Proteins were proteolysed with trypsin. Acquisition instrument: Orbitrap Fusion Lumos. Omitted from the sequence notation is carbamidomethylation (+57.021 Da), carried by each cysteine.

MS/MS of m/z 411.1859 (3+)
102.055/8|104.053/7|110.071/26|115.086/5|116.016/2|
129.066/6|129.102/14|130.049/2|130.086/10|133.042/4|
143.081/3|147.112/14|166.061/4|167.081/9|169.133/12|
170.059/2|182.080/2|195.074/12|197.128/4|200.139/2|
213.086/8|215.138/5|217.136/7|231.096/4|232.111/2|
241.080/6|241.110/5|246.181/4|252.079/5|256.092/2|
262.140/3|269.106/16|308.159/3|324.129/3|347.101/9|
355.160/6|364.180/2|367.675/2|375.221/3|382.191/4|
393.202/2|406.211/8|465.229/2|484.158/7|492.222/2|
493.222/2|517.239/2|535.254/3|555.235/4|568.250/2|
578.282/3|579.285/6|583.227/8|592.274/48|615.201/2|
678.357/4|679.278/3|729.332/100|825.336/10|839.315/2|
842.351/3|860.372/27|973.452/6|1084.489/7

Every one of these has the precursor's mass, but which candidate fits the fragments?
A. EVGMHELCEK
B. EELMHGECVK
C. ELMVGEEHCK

EELMHGECVK (B). Compare the matched b and y ions: 1 for A, 8 for B and 1 for C.

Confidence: 99%
Fragment assignments: {"y1 +K": 147.112, "y2 +V": 246.181, "y3 +C": 406.211, "y4 +E": 535.254, "y5 +G": 592.274, "y6 +H": 729.332, "y7 +M": 860.372, "y8 +L": 973.452, "y1-H2O": 129.102, "y1-NH3": 130.086, "y4-H2O": 517.239, "y9-H2O": 1084.489, "b2-H2O": 241.080, "b6-H2O": 679.278, "a1": 102.055, "a2": 231.096, "internal MH-CO": 241.110, "internal MH": 269.106, "internal HGE": 324.129, "internal GEC": 347.101, "internal LMH": 382.191, "internal HGEC": 484.158, "imm(M)": 104.053, "imm(H)": 110.071, "imm(C(cam))": 133.042}